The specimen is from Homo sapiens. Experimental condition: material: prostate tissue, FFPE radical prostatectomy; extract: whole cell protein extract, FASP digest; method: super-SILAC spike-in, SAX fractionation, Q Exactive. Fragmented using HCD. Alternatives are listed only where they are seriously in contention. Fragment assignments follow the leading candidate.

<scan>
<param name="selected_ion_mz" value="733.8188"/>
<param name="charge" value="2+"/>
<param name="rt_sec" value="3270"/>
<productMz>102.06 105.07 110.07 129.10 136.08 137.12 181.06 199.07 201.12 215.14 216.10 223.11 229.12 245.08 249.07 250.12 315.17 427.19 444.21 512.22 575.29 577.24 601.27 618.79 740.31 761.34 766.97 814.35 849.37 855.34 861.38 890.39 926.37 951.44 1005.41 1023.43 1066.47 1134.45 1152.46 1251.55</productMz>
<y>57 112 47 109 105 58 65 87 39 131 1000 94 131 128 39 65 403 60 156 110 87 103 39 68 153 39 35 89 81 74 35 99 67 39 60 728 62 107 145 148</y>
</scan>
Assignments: 577.24 -> y5, 740.31 -> y6, 855.34 -> y7, 926.37 -> y8, 1023.43 -> y9, 512.22 -> y9++, 1152.46 -> y10, 1251.55 -> y11, 216.10 -> b2, 315.17 -> b3, 444.21 -> b4, 890.39 -> b8, 245.08 -> y2-H2O, 1005.41 -> y9-H2O, 1134.45 -> y10-H2O, 199.07 -> b2-NH3, 427.19 -> b4-NH3, 201.12 -> int(VE-CO), 229.12 -> int(VE), 575.29 -> int(PADYK), 102.06 -> immonium E, 136.08 -> immonium Y
Best hit: SQVEPADYKADED
Match confidence: firm, 99%
Error: +1.5 ppm; Matched intensity: 77%